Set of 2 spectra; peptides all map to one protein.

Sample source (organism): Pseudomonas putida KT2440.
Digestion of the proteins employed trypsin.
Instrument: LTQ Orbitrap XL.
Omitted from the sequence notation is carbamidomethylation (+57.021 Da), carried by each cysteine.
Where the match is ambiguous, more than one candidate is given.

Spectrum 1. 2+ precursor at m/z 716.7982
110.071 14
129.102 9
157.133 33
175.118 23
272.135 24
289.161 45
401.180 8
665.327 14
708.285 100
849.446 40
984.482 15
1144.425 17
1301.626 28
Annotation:
m/z 175.118: y1
m/z 289.161: y2
m/z 272.135: b2
m/z 401.180: b3
m/z 708.285: b6
m/z 1144.425: b9
Hits:
* RDEYGSCFENR, probability 99%

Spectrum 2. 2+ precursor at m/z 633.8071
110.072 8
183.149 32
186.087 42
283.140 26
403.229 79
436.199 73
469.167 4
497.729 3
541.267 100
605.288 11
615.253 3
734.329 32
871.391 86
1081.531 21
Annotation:
m/z 403.229: y3
m/z 605.288: y5
m/z 734.329: y6
m/z 871.391: y7
m/z 436.199: y7++
m/z 1081.531: y9
m/z 541.267: y9++
m/z 186.087: b2
m/z 283.140: b3
m/z 469.167: int HESD
m/z 110.072: imm(H)
Hits:
* ANPIHESDLRD, probability 99%

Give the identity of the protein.
Xenobiotic reductase (PP_1478, Q88MU0).

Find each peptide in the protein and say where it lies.
RDEYGSCFENR (196-206), ANPIHESDLRD (358-368).

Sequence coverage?
covered=22; length=368 residues; coverage=6%